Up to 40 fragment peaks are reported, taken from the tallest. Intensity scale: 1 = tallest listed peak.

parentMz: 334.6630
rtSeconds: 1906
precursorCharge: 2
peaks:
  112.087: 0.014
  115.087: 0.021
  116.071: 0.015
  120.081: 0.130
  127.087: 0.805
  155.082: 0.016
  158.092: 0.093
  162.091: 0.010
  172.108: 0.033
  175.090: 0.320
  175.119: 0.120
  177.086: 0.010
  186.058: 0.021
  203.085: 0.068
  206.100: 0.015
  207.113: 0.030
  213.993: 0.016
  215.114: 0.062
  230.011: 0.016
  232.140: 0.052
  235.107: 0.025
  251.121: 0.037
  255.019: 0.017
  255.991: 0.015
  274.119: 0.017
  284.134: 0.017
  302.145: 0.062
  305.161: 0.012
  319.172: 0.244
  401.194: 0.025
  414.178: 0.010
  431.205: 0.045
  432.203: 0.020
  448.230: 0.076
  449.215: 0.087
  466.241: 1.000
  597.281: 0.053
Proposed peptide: AMFSGR
Estimated confidence: 99%
Lower-ranked matches: none found
Modifications: none; Formula: C28H45N9O8S; Calculated monoisotopic mass: 667.3112 Da; Precursor error: +0.4 ppm; Intensity explained: 67%; Bonds covered: 5 of 5; Stretches of unproven order: none
Fragment matches: R-NH3 immonium 112.087, F immonium 120.081, y(1)-NH3+ 158.092, a(2)+ 175.090, y(1)+ 175.119, b(2)+ 203.085, int. FS-CO 207.113, y(2)-NH3+ 215.114, y(2)+ 232.140, int. FS 235.107, y(3)-NH3+ 302.145, y(3)+ 319.172, y(4)-H2O+ 448.230, y(4)-NH3+ 449.215, y(4)+ 466.241, y(5)+ 597.281

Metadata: Taxonomy: Homo sapiens. Peptide fragmentation: HCD.